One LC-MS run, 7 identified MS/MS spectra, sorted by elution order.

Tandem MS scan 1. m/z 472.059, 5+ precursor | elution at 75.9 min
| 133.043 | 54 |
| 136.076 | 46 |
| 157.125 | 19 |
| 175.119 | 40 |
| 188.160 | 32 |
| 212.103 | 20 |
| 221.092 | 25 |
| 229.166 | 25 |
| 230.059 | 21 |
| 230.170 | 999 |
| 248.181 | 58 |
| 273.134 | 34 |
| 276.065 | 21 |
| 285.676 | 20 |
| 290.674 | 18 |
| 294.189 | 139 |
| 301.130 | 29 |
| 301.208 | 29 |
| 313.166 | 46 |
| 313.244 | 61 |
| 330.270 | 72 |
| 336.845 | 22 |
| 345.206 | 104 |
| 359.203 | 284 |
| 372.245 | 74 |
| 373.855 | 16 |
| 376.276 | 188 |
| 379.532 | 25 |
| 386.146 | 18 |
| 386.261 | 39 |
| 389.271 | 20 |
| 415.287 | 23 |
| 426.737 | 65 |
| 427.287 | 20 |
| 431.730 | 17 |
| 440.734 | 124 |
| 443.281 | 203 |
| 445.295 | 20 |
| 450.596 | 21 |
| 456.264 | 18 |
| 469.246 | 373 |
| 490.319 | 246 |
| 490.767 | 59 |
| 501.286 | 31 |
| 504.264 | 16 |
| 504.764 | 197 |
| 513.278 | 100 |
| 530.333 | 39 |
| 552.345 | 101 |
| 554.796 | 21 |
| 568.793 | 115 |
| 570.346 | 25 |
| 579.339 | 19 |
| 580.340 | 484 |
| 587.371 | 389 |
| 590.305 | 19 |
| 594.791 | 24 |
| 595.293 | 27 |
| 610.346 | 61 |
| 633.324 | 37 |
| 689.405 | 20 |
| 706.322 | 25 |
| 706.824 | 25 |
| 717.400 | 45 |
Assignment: [+229.1629]-AAAHHYGAQC[+57.0215]DK[+229.1629]PNK[+229.1629] as its M+1 isotope
Chance of being right: 99%
Modified residues: a TMT 6/10/11-plex tag on the N-terminus, carbamidomethylation on C10, a TMT 6/10/11-plex tag on K12 and a TMT 6/10/11-plex tag on K15
Calculated monoisotopic mass: 2354.2522 Da
Explained intensity: 83%
Bond coverage: 14 of 14
Precursor neutral mass: 2355.259 Da (M+1 peak)
Peak identities: imm(C(cam)) 133.043, imm(Y) 136.076, internal-PN 212.103, internal-YG 221.092, intact tag 230.170, internal-HY-CO 273.134, internal-C[+57.0215]D 276.065, y3-NH3^2+ 285.676, b4^2+ 290.674, y3^2+ 294.189, internal-HY 301.130, b1 301.208, b7^3+ 313.166, b8^3+ 336.845, b5^2+ 359.203, b2 372.245, y1 376.276, b9^3+ 379.532, a3 415.287, b6-H2O^2+ 431.730, b6^2+ 440.734, b3 443.281, b7^2+ 469.246, y2 490.319, b8^2+ 504.764, y5^2+ 530.333, a4 552.345, b9^2+ 568.793, y3-NH3 570.346, b4 580.340, y3 587.371, b12^3+ 590.305, y6^2+ 610.346, internal-C[+57.0215]DK[+229.1629] 633.324, a5 689.405, b11^2+ 706.322, b11^2+ iso1 706.824, b5 717.400

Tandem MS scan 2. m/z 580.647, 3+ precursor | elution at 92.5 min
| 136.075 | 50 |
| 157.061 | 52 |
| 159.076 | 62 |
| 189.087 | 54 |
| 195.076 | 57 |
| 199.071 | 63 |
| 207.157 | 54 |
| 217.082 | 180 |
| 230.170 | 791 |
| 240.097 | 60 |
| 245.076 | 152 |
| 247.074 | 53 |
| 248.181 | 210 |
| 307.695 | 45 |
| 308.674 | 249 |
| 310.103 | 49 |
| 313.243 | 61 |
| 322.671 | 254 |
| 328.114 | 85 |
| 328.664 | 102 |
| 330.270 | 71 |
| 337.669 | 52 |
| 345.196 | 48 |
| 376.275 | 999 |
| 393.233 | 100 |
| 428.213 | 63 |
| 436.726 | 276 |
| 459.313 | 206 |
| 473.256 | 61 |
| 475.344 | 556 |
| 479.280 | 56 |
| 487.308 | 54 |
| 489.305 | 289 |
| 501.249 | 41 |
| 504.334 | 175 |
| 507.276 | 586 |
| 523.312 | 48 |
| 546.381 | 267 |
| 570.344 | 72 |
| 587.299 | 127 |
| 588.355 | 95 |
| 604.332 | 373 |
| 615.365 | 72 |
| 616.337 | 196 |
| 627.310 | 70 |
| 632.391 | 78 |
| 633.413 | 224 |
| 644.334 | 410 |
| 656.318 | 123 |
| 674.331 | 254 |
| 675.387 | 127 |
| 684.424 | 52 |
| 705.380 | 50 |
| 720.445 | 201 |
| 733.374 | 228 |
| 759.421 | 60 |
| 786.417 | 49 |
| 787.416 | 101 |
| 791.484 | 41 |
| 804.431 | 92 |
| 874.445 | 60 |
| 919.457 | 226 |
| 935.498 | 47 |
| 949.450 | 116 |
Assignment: K[+229.1629]MDETDASSAVK[+229.1629]
Chance of being right: 90%
Also possible: [+229.1629]-KMDETDASSAVK[+229.1629] (prob. 5%)
Modified residues: a TMT 6/10/11-plex tag on K1 and a TMT 6/10/11-plex tag on K12
Calculated monoisotopic mass: 1738.9177 Da
Explained intensity: 41%
Bond coverage: 9 of 11
Precursor neutral mass: 1738.919 Da
Peak identities (top candidate): intact tag 230.170, a1 330.270, y1 376.275, y2 475.344, b2 489.305, y3 546.381, b3 604.332, y4 633.413, a4 705.380, y5 720.445, b4 733.374, y6 791.484, b6 949.450

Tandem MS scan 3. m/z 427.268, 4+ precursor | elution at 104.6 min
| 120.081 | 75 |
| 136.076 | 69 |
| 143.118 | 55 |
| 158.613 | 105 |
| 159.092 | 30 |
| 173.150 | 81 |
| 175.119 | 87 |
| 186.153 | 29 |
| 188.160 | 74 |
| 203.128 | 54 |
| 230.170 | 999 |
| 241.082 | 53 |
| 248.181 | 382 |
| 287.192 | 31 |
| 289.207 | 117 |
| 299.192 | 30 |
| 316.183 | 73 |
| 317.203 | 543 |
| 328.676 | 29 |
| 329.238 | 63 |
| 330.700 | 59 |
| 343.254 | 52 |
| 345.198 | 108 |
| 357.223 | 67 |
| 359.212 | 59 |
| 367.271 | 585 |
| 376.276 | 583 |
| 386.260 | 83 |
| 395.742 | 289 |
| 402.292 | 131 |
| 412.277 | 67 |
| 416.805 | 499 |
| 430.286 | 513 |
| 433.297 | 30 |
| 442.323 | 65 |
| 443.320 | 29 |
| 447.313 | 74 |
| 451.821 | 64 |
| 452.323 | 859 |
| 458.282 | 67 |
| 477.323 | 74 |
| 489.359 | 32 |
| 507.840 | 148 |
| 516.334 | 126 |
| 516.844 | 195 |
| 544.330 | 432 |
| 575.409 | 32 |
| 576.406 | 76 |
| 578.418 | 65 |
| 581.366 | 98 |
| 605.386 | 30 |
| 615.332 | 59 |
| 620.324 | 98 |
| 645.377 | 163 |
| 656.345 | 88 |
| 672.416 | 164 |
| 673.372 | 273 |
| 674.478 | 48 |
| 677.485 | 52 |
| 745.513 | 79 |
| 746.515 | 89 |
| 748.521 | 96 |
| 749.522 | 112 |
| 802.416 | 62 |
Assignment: [+229.1629]-SLNEEAVK[+229.1629]K[+229.1629] as its M+1 isotope
Chance of being right: 99%
Modified residues: a TMT 6/10/11-plex tag on the N-terminus, a TMT 6/10/11-plex tag on K8 and a TMT 6/10/11-plex tag on K9
Calculated monoisotopic mass: 1704.0390 Da
Explained intensity: 65%
Bond coverage: 8 of 8
Precursor neutral mass: 1705.043 Da (M+1 peak)
Peak identities: intact tag 230.170, a1 289.207, b1 317.203, y2^2+ 367.271, y1 376.276, a2 402.292, b2-H2O 412.277, y3^2+ 416.805, b2 430.286, y4^2+ 452.323, y5-H2O^2+ 507.840, a3 516.334, y5^2+ 516.844, b3 544.330, y6^2+ 581.366, a4 645.377, b4-NH3 656.345, b4 673.372, b5 802.416

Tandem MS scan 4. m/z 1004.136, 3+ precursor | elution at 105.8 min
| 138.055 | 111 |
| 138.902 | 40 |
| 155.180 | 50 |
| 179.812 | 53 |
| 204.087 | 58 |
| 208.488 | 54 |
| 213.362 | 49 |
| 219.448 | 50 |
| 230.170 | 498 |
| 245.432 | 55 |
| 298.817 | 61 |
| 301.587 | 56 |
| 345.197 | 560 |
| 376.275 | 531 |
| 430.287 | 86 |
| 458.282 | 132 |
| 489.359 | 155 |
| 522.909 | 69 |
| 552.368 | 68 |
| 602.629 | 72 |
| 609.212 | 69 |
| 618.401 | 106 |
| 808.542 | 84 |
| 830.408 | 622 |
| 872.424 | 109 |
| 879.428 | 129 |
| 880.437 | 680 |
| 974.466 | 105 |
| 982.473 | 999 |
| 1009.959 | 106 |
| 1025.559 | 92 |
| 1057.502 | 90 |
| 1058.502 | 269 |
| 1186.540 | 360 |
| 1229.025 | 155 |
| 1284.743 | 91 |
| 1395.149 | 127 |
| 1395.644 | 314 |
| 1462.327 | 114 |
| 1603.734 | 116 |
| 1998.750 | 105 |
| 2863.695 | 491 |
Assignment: [+229.1629]-DIQEDSGM[+15.9949]EPRNEEEGNSEEIK[+229.1629] as its M+1 isotope
Chance of being right: 90%
Modified residues: a TMT 6/10/11-plex tag on the N-terminus, oxidation on M8 and a TMT 6/10/11-plex tag on K22
Calculated monoisotopic mass: 3008.3922 Da
Explained intensity: 65%
Bond coverage: 8 of 21
Precursor neutral mass: 3009.386 Da (M+1 peak)
Peak identities: intact tag 230.170, b1 345.197, y1 376.275, a2 430.287, b2 458.282, y2 489.359, y3 618.401, b5 830.408, y13^2+ 880.437, b7 974.466, p-CH4SO^3+ 982.473, y15-NH3^2+ 1009.959, b8-CH4SO 1057.502, b8-CH4SO iso1 1058.502, b9-CH4SO 1186.540

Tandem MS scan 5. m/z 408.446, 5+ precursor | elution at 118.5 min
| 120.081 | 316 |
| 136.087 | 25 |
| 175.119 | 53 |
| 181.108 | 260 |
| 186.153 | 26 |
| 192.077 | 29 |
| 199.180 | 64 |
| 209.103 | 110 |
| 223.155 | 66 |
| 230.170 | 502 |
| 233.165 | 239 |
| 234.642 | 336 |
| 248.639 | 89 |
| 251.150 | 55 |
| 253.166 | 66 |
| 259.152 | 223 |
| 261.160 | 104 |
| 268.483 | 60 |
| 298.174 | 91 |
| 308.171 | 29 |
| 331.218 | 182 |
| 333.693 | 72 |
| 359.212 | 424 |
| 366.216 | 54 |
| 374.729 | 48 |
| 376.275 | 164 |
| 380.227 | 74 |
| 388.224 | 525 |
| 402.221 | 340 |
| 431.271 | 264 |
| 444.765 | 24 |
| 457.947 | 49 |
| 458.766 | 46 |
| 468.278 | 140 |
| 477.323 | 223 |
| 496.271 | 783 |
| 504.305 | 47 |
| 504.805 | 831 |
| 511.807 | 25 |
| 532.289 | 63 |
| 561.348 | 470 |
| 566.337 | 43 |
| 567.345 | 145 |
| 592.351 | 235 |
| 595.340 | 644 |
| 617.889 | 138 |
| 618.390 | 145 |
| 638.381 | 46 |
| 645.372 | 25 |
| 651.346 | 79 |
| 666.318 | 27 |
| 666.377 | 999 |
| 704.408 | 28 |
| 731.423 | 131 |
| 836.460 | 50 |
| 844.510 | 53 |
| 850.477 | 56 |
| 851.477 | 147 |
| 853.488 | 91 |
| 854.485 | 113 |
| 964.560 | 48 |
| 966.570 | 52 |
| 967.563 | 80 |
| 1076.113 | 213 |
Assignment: [+229.1629]-EHVAHLLFLRDTK[+229.1629] as its M+1 isotope
Chance of being right: 99%
Modified residues: a TMT 6/10/11-plex tag on the N-terminus and a TMT 6/10/11-plex tag on K13
Calculated monoisotopic mass: 2036.1937 Da
Explained intensity: 77%
Bond coverage: 12 of 12
Precursor neutral mass: 2037.194 Da (M+1 peak)
Peak identities: imm(F) 120.081, internal-AH-CO 181.108, internal-AH 209.103, internal-HL-CO 223.155, intact tag 230.170, internal-LF-CO 233.165, b2^2+ 248.639, internal-HL 251.150, internal-LF 261.160, b5^3+ 268.483, b3^2+ 298.174, internal-HVA 308.171, a1 331.218, b4^2+ 333.693, b1 359.212, y4-NH3^2+ 366.216, y4^2+ 374.729, y1 376.275, b5^2+ 402.221, y5^2+ 431.271, y9^3+ 457.947, b6^2+ 458.766, a2 468.278, y2 477.323, b2 496.271, y6^2+ 504.805, internal-FLRD 532.289, y7^2+ 561.348, a3 567.345, y3 592.351, b3 595.340, y8^2+ 617.889, y8^2+ iso1 618.390, a4 638.381, b4 666.377, y4-NH3 731.423, y5-NH3 844.510

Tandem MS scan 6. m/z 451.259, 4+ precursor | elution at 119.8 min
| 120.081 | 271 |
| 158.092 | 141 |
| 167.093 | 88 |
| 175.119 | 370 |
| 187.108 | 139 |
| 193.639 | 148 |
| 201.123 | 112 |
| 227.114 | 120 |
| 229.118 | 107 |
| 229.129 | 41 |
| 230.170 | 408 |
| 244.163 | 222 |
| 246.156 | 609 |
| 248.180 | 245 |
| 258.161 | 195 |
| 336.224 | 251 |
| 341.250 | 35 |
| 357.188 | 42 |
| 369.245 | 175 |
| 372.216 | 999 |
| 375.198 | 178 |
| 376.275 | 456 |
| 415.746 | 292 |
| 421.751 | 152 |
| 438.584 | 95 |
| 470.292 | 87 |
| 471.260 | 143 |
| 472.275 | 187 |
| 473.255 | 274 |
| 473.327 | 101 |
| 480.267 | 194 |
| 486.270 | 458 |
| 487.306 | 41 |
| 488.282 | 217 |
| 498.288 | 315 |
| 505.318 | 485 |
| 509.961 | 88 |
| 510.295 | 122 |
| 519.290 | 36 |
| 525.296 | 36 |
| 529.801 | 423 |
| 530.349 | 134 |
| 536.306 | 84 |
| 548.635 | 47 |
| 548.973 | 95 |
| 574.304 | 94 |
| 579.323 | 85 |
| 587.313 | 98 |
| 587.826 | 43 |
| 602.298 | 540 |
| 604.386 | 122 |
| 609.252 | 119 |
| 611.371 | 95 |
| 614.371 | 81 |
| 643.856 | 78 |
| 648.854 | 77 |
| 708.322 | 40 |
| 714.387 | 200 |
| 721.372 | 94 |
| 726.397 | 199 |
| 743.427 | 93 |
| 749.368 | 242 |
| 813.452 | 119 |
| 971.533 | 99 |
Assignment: [+229.1629]-RELDVEVSRLEAR as its M+1 isotope
Chance of being right: 99%
Modified residues: a TMT 6/10/11-plex tag on the N-terminus
Calculated monoisotopic mass: 1800.0057 Da
Explained intensity: 58%
Bond coverage: 11 of 12
Precursor neutral mass: 1801.007 Da (M+1 peak)
Peak identities: y1-NH3 158.092, y1 175.119, internal-VS 187.108, b1^2+ 193.639, internal-LD-CO 201.123, internal-LD 229.118, y2-NH3 229.129, intact tag 230.170, y2 246.156, b2^2+ 258.161, y3-H2O 357.188, b4^2+ 372.216, y3 375.198, y7^2+ 415.746, b5^2+ 421.751, b9^3+ 438.584, y4-NH3 471.260, y8^2+ 480.267, b6^2+ 486.270, y4 488.282, b2-NH3 498.288, b11^3+ 519.290, y9^2+ 529.801, b8^2+ 579.323, y10^2+ 587.313, b3-NH3 611.371, y11^2+ 643.856, b9-NH3^2+ 648.854, y6-NH3 714.387, b4-NH3 726.397, b4 743.427, y7-NH3 813.452, b6 971.533

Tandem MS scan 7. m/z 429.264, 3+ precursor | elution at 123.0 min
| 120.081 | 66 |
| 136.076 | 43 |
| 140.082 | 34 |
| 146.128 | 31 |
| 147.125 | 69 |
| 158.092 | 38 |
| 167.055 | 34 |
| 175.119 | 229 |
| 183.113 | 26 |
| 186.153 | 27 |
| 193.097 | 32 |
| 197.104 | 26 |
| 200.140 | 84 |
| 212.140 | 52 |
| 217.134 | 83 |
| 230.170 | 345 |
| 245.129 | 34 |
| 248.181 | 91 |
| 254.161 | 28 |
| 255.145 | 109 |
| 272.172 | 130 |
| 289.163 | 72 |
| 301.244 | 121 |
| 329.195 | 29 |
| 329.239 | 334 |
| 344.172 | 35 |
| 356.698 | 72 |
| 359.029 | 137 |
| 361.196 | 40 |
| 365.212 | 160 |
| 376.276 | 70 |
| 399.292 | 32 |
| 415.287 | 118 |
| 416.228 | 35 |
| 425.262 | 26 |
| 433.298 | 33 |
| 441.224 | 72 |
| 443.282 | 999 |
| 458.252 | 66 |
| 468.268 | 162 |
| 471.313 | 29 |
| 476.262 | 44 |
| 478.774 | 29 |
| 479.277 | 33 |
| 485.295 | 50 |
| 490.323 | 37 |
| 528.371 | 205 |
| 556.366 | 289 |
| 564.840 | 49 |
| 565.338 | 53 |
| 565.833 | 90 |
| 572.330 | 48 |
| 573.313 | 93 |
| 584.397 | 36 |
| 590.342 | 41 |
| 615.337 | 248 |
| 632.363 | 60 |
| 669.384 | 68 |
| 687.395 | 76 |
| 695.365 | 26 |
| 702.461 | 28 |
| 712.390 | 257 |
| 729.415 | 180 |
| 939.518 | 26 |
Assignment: [+229.1629]-VNLPFGRPR as its M+1 isotope
Chance of being right: 99%
Modified residues: a TMT 6/10/11-plex tag on the N-terminus
Calculated monoisotopic mass: 1283.7665 Da
Explained intensity: 71%
Bond coverage: 7 of 8
Precursor neutral mass: 1284.770 Da (M+1 peak)
Peak identities: imm(F) 120.081, y1-NH3 158.092, y1 175.119, internal-PF-CO 217.134, intact tag 230.170, internal-PF 245.129, y2-H2O 254.161, y2-NH3 255.145, y2 272.172, a1 301.244, b1 329.239, y6-NH3^2+ 356.698, internal-FGR 361.196, y6^2+ 365.212, a2 415.287, b2 443.282, internal-PFGR 458.252, y4-NH3 468.268, y8^2+ 478.774, y8^2+ iso1 479.277, y4 485.295, a3 528.371, b3 556.366, y5-NH3 615.337, y5 632.363, y6-NH3 712.390, y6 729.415, y8-NH3 939.518

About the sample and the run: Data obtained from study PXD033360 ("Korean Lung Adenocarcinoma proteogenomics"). The material is from Homo sapiens. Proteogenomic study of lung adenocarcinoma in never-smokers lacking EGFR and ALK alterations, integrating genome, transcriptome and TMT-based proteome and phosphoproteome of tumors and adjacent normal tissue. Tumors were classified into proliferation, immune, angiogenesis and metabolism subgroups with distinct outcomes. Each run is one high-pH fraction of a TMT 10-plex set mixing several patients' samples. Recorded for this sample: material: lung tissue; clinical group: never-smoker lung adenocarcinoma without EGFR or ALK alteration; extract: tryptic peptides, high-pH reversed-phase fraction, global proteome; fraction: 20. Protein cleavage by trypsin. Mass spectrometer: Q Exactive. Fragmentation method: HCD.